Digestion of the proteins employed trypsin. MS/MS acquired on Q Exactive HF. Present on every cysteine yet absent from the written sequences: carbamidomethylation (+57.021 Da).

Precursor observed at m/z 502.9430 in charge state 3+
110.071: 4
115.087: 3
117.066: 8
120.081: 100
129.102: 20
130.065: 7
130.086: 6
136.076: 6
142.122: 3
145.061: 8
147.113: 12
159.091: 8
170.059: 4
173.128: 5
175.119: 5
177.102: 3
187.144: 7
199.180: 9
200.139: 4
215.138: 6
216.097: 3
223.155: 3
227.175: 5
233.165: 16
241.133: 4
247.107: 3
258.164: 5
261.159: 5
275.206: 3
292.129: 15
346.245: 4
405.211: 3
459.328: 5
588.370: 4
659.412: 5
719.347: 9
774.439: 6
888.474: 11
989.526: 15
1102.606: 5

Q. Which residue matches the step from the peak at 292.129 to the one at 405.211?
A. The residue mass of leucine or isoleucine (L/I) is 113.084, which matches the gap of 113.082.

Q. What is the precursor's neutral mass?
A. 1505.807 Da, where the mass equals 3 times (m/z − 1.00728).

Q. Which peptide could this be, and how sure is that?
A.
  SGFILTNDAELAKK: confident

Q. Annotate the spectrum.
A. y1 = 147.113, y2 = 275.206, y3 = 346.245, y4 = 459.328, y5 = 588.370, y6 = 659.412, y7 = 774.439, y8 = 888.474, y9 = 989.526, y10 = 1102.606, b2 = 145.061, b3 = 292.129, b4 = 405.211, y1-18 = 129.102, y1-17 = 130.086, a2 = 117.066, int. LT-28 = 187.144, int. IL-28 = 199.180, int. AK = 200.139, int. LT = 215.138, int. TN = 216.097, int. IL = 227.175, int. FI-28 = 233.165, int. FI = 261.159, imm(F) = 120.081

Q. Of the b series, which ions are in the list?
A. b2, b3 and b4.

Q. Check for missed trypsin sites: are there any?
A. Uncut after K13; total 1.

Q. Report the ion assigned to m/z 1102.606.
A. m/z 1102.606 is due to y10, that is, the last 10 residues (LTNDAELAKK), charge 1+.